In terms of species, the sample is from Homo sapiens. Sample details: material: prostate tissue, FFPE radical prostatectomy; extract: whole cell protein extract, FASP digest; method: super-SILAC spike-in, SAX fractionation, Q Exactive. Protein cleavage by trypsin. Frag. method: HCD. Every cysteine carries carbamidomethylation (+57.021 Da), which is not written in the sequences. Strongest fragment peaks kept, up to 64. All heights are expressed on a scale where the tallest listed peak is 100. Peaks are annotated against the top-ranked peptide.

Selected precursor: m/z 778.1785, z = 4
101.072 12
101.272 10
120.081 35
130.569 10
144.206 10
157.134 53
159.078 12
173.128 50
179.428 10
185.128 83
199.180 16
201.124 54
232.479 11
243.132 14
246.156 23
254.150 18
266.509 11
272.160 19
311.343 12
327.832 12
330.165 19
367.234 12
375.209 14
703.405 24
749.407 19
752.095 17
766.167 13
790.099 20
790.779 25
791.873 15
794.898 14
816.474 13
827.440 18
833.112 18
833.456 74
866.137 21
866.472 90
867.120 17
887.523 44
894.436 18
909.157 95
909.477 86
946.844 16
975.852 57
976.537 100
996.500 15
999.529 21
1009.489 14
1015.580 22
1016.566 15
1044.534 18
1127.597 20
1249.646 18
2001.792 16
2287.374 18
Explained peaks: {"y2": 246.156, "y6": 703.405, "y7": 816.474, "y8": 887.523, "y9": 1016.566, "y20^3": 752.095, "y21^3": 790.099, "y22^3": 833.112, "y23^3": 866.137, "y24^3": 909.157, "y25^3": 946.844, "y26^3": 975.852, "y27^3": 999.529, "b2": 185.128, "b3": 272.160, "y10-NH3": 1127.597, "y13-NH3^2": 749.407, "b3-H2O": 254.150, "b4-H2O": 367.234, "a2": 157.134, "int(SLE)": 330.165, "Imm-Q": 101.072}
Interpretation: IASLEVENQSLRGVVQELQQ(deam)AISKLEAR 0.40 or IASLEVEN(deam)QSLRGVVQELQQAISKLEAR 0.20 or IASLEVENQ(deam)SLRGVVQELQQAISKLEAR 0.10 or IASLEVENQSLRGVVQELQ(deam)QAISKLEAR 0.10
Protein match: Elongation factor 1-delta (EEF1D, P29692)
Protein positions: 84-111